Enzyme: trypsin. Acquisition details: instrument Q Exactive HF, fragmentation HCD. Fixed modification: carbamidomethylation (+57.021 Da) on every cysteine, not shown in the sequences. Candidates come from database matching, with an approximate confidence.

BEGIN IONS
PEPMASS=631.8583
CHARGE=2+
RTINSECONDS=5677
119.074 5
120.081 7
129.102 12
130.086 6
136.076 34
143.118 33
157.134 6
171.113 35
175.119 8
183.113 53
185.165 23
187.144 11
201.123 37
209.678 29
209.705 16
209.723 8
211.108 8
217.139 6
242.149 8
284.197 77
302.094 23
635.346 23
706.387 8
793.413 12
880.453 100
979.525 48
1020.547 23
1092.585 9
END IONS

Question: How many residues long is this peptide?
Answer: It contains 12 residues.

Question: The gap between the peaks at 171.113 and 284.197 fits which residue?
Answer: Subtraction gives 113.084, which matches the residue mass of leucine or isoleucine (L/I) (113.084).

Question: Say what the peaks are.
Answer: 120.08 [immonium F], 143.12 [a2], 171.11 [b2], 175.12 [y1], 284.20 [b3], 635.35 [y5], 706.39 [y6], 793.41 [y7], 880.45 [y8], 979.53 [y9]

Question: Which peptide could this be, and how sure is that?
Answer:
1) GILVSSAFELAR (prob. 99%)

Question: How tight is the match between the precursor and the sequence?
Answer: By calculation the m/z is 631.8588, which means an error of -0.8 ppm.

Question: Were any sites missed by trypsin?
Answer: None were missed.

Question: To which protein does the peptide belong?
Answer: Adapter protein MecA (mecA, A0A3Q8CJY5, Liquorilactobacillus hordei), residues 255 to 266.